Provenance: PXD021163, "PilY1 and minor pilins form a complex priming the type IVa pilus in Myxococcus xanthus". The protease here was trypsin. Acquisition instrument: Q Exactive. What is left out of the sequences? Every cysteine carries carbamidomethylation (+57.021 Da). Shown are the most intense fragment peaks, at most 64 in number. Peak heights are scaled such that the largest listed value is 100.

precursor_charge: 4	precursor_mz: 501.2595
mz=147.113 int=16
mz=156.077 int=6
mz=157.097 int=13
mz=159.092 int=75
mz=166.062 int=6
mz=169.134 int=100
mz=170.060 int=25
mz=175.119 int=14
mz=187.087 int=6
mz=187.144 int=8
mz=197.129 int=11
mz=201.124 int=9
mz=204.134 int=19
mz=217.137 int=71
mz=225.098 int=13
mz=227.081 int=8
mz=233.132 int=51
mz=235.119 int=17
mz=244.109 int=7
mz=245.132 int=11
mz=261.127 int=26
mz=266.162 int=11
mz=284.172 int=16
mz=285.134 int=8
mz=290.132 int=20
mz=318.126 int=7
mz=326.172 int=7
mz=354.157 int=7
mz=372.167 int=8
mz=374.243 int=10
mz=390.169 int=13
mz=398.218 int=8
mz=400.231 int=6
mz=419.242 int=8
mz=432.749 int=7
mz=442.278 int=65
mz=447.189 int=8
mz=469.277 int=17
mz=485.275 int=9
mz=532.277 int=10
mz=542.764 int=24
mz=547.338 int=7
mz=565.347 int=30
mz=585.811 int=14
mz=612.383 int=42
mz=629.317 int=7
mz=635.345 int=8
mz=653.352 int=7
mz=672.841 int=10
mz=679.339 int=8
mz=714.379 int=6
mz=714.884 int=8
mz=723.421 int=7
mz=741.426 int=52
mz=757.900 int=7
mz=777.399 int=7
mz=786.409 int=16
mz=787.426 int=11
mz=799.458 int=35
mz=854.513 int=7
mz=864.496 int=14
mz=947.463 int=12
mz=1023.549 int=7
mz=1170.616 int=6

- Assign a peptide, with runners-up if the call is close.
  {"IMWGSGTVFSHPHPALHK": 0.99}

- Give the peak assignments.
  imm(W) 159.092
a2 217.137
y7 799.458
y5 565.347
y2 284.172
y1 147.113
y15^2 786.409
y10^2 585.811
y2-H2O 266.162
b2 245.132
y11^2 635.345
y13^2 13C 714.884
int HPAL 419.242
int FSH 372.167
y15-H2O^2 777.399
int FSH-H2O 354.157
y14^2 757.900
y9 1023.549
int PHPALH 653.352
y13^2 714.379
y7^2 400.231
y10 1170.616

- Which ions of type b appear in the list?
  b2.